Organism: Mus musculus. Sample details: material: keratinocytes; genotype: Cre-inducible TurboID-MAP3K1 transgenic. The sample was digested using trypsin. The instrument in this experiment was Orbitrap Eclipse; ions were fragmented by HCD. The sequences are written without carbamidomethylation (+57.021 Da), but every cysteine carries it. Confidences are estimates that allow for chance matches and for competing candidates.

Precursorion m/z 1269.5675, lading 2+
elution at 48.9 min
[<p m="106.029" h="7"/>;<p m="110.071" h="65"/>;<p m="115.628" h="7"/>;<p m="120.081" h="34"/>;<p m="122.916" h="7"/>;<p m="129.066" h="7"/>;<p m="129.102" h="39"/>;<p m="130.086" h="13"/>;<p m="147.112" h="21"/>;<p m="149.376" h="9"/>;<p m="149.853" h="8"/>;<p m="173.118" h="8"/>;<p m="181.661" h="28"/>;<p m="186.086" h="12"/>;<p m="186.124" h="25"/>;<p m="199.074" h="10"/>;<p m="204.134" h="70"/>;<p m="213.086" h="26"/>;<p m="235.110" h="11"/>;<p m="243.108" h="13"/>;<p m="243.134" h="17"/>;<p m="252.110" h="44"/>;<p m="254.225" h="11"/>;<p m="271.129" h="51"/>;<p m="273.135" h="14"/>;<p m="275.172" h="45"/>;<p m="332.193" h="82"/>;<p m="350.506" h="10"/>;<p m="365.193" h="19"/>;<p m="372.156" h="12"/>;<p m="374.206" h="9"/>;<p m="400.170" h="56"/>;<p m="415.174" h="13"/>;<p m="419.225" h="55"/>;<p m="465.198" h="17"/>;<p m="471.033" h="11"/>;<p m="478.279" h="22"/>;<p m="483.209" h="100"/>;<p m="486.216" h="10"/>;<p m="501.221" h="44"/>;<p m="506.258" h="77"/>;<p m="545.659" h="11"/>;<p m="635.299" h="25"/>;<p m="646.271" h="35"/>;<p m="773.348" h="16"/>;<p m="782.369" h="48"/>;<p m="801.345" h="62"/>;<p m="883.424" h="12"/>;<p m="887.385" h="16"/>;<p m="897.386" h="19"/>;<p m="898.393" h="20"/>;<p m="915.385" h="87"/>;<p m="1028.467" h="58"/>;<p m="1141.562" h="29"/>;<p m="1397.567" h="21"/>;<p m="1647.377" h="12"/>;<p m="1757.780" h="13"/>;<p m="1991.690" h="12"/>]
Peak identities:
* 110.071 = imm H
* 120.081 = imm F
* 129.066 = int(GA)
* 129.102 = y1-H2O+
* 130.086 = y1-NH3+
* 147.112 = y1+
* 186.086 = int(GQ)
* 186.124 = y2-H2O+
* 204.134 = y2+
* 243.108 = int(GGQ)
* 243.134 = a2+
* 252.110 = int(HN)
* 271.129 = b2+
* 275.172 = y3+
* 332.193 = y4+
* 365.193 = int(HNL)
* 400.170 = b3+
* 415.174 = int(YHN)
* 419.225 = y5+
* 478.279 = int(HNLL)
* 483.209 = b4-H2O+
* 501.221 = b4+
* 506.258 = y6+
* 635.299 = y7+
* 646.271 = b5-H2O+
* 773.348 = a6+
* 782.369 = y8+
* 801.345 = b6+
* 887.385 = a7+
* 915.385 = b7+
* 1028.467 = b8+
* 1141.562 = b9+
Candidate: (fo)-EIETYHNLLEGGQEDFESSGAGK (prob. 90%)
Error: +0.4 ppm
Bond coverage: 15 of 22
Observed mass: 2537.120 Da
Order taken from the database: E1-I2, Y5-H6, E10-D15